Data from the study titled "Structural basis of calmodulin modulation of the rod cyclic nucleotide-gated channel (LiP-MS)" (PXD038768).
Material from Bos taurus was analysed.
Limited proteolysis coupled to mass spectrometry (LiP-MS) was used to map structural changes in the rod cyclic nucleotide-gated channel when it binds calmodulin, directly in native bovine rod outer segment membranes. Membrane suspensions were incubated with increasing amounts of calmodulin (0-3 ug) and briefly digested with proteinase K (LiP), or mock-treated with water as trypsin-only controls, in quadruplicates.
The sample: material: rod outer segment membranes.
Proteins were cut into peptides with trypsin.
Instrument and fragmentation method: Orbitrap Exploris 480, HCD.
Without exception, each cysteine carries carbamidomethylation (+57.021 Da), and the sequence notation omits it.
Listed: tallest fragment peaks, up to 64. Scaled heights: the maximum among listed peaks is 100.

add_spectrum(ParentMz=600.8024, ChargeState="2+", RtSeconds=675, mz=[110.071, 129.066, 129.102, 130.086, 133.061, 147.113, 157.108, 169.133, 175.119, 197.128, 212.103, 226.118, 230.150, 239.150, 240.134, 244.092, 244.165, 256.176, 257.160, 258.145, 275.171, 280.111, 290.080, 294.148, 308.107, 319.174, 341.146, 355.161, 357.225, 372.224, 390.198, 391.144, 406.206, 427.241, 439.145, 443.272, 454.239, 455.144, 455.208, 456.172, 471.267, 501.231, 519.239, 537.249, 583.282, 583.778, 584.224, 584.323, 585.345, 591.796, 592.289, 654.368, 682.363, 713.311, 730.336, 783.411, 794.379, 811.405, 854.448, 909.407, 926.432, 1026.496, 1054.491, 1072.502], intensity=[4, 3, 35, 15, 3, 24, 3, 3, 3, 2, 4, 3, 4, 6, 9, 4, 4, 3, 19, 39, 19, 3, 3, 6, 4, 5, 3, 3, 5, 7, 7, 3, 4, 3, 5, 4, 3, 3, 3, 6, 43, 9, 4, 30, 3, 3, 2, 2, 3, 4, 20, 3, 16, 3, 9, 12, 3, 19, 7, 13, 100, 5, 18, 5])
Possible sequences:
#1 RVTNPNEDQK (confidence 99%)
Mods: none
Calculated mass: 1199.5895 Da
Intensity explained: 77%
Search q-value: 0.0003
Protein match: Regulator of G-protein signaling 9 (RGS9, O46469)
Ion assignments: 129.102 (y1-H2O); 130.086 (y1-NH3); 147.113 (y1); 212.103 (internal NP); 239.150 (b2-NH3); 244.092 (internal NE); 256.176 (b2); 257.160 (y2-H2O); 258.145 (y2-NH3); 275.171 (y2); 341.146 (internal PNE); 357.225 (b3); 390.198 (y3); 406.206 (b7++); 443.272 (a4); 454.239 (b4-NH3); 455.208 (b8-NH3++); 456.172 (internal PNED); 471.267 (b4); 501.231 (y4-H2O); 519.239 (y4); 591.796 (precursor-H2O++); 592.289 (precursor-NH3++); 654.368 (a6); 682.363 (b6); 713.311 (y6-NH3); 730.336 (y6); 783.411 (a7); 794.379 (b7-NH3); 811.405 (b7); 909.407 (b8-NH3); 926.432 (b8); 1026.496 (a9); 1054.491 (b9)